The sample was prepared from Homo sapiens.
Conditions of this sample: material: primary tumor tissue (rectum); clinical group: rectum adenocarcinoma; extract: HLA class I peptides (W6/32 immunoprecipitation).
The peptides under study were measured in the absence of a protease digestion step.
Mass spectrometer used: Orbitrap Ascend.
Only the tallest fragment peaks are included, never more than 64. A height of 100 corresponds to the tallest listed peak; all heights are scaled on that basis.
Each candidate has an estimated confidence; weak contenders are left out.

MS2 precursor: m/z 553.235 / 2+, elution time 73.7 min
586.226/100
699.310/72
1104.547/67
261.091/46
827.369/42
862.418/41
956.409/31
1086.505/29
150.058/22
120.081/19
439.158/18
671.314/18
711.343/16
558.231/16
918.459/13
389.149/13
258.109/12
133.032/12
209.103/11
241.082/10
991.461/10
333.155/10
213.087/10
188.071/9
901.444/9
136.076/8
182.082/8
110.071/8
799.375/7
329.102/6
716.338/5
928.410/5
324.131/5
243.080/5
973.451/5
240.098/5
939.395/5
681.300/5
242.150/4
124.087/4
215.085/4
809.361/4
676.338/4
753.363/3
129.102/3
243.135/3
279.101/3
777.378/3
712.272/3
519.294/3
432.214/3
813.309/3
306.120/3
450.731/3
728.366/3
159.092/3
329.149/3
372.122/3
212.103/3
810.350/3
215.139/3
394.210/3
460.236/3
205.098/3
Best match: HADDFIQEM
Conf.: 0.99
Molecular formula: C47H68N12O17S; Monoisotopic mass: 1104.4546 Da; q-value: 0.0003; From protein: Antigen peptide transporter 2 (TAP2, Q03519); Location: 584-592; Organism: Homo sapiens
Peaks accounted for: b5+ at 586.23, b6+ at 699.31, y2-H2O+ at 261.09, b7+ at 827.37, b8+ at 956.41, y1+ at 150.06, Imm-F at 120.08, b4+ at 439.16, a6+ at 671.31, a5+ at 558.23, y3-H2O+ at 389.15, QE internal at 258.11, b2+ at 209.10, Imm-H at 110.07, a7+ at 799.38, b3+ at 324.13, QE-H2O internal at 240.10, b6-H2O+ at 681.30, IQ internal at 242.15, b7-H2O+ at 809.36, y2+ at 279.10, b3-H2O+ at 306.12, b7-NH3+ at 810.35